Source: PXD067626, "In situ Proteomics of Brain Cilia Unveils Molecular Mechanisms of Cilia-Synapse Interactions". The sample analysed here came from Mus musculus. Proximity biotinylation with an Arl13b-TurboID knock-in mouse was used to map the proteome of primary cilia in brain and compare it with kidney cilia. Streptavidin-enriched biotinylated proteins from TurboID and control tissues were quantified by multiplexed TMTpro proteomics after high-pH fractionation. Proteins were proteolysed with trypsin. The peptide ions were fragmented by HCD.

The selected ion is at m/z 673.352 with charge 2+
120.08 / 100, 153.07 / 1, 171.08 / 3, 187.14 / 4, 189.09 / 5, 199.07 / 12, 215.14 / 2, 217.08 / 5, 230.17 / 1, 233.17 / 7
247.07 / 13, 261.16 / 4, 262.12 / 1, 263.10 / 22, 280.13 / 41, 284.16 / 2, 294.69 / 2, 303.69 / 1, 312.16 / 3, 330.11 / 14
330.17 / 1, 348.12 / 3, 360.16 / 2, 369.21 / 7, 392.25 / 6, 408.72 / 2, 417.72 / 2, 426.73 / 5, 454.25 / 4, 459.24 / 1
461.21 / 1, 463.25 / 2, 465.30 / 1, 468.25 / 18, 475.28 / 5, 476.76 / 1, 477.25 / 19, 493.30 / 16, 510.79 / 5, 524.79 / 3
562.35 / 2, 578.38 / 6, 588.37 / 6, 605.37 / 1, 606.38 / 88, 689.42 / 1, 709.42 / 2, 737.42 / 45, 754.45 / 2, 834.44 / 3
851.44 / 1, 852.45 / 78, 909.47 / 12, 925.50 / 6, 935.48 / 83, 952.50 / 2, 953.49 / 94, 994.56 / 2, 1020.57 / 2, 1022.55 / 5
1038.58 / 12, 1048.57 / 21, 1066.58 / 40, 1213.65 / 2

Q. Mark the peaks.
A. y2 +FN (280.13), b1 +(tmtpro)-S (392.25), b2 +T (493.30), b3 +L (606.38), b4 +M (737.42), b5 +D (852.45), b6 +T (953.49), b7 +L (1066.58), b8 +F (1213.65), y2-H2O (262.12), y2-NH3 (263.10), b2-H2O (475.28), b3-H2O (588.37), b5-H2O (834.44), b6-H2O (935.48), b7-H2O (1048.57), a2 (465.30), a3 (578.38), a4 (709.42), a6 (925.50), a7 (1038.58), internal TL-CO (187.14), internal DT-CO (189.09), internal DT-H2O (199.07), internal TL (215.14), internal DT (217.08), internal LF-CO (233.17), internal MD (247.07), internal LF (261.16), internal DTL-H2O (312.16), internal MDT-H2O (330.11), internal DTL (330.17), internal MDT (348.12), internal LMD (360.16), internal TLMD (461.21), immonium F (120.08)

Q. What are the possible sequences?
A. (tmtpro)-STLMDTLFN (99%)

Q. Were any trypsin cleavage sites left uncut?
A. Zero.

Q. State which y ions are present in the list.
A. y2.

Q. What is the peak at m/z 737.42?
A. m/z 737.42 is labelled b4, which refers to the first 4 residues (STLM), charge 1+.